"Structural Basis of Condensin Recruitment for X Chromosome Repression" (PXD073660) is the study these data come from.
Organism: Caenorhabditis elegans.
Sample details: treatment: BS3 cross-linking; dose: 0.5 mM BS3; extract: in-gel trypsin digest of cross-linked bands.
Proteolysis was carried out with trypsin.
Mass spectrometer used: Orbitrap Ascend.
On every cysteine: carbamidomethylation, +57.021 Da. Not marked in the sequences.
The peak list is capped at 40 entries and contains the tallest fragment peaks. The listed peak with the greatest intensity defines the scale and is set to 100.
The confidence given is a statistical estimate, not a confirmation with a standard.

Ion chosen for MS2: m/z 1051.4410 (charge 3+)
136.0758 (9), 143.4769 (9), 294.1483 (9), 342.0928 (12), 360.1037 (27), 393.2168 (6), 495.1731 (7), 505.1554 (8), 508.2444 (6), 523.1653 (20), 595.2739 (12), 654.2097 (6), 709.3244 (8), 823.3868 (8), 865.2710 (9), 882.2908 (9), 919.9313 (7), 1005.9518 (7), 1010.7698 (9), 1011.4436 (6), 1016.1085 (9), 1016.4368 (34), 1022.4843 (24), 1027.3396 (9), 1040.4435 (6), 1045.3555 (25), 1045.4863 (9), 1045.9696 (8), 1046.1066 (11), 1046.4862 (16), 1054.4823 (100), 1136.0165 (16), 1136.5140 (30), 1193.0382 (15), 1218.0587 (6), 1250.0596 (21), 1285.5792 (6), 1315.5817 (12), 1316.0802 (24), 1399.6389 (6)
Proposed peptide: [+42.0106]-SDDYMNNYPGDRPADFTVNDEVSDVM[+15.9949]K - 0.85
Modifications: acetylation on the N-terminus and oxidation on M26
Chemical formula: C132H194N34O52S2
Matched intensity: 80%
Measured neutral mass: 3151.301 Da
Assigned peaks:
294.1483 y2 +M[+15.9949]K
393.2168 y3 +V
508.2444 y4 +D
595.2739 y5 +S
823.3868 y7 +EV
1399.6389 y12
919.9313 y16²⁺
1005.9518 y18²⁺ +GD
1054.4823 y19²⁺ +P
1136.0165 y20²⁺ +Y
1193.0382 y21²⁺ +N
1250.0596 y22²⁺ +N
1315.5817 y23²⁺ +M
360.1037 b3 +[+42.0106]-SDD
523.1653 b4 +Y
654.2097 b5 +M
882.2908 b7 +NN
1045.3555 b8 +Y
1022.4843 y19-CH4SO²⁺
1045.4863 y19-H2O²⁺
1045.9696 y19-NH3²⁺
1218.0587 y22-CH4SO²⁺
342.0928 b3-H2O
505.1554 b4-H2O
865.2710 b7-NH3
1027.3396 b8-H2O
495.1731 a4
136.0758 imm Y
1136.5140 y20²⁺ isotope
1316.0802 y23²⁺ isotope